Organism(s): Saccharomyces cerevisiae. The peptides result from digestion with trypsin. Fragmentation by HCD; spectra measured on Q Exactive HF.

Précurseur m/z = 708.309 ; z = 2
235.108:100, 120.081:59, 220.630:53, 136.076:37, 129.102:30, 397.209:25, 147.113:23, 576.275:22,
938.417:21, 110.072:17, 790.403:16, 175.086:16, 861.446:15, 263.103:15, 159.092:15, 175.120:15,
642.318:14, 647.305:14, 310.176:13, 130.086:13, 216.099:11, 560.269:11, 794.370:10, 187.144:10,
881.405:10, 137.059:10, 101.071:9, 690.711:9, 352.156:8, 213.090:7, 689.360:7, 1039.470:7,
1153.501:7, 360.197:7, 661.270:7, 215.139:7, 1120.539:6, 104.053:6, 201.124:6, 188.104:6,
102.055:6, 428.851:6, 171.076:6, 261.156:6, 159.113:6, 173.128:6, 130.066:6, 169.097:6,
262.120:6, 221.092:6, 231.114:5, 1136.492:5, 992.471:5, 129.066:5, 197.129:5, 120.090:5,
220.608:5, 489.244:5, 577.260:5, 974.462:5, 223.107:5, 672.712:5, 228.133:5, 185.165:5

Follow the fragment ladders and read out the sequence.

For the precursor at m/z 708.309 in charge state 2+, the neutral mass is 1414.603 Da.

y ions: C-terminus first, starting mass water plus a proton (19.018):
y1 147.113: +128.095 = K
y2 310.176: +163.063 = Y
y3 397.209: +87.033 = S
y4 560.269: +163.060 = Y
y5 647.305: +87.036 = S
y6 794.370: +147.065 = F
y7 881.405: +87.035 = S
y8 938.417: +57.012 = G
y9 1039.470: +101.053 = T
y10 1153.501: +114.031 = N
Gap from the last y ion to MH+: 262.11 = perhaps D + F (order unknown)

Sequence with mass gaps: <262.11>NTGSFSYSYK.

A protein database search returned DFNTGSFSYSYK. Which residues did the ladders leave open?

DF weighs 262.095, for the gap of 262.11.
Calculated mass 1414.604 Da; observed 1414.603 Da.

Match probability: 99%
Peak labels:
* 235.108 = a2
* 120.081 = imm F
* 136.076 = imm Y
* 129.102 = y1-H2O
* 397.209 = y3
* 147.113 = y1
* 938.417 = y8
* 263.103 = b2
* 647.305 = y5
* 310.176 = y2
* 130.086 = y1-NH3
* 216.099 = internal NT
* 560.269 = y4
* 794.370 = y6
* 881.405 = y7
* 1039.470 = y9
* 1153.501 = y10
* 188.104 = internal NT-CO
* 262.120 = internal FN
* 1136.492 = y10-NH3
* 577.260 = y10++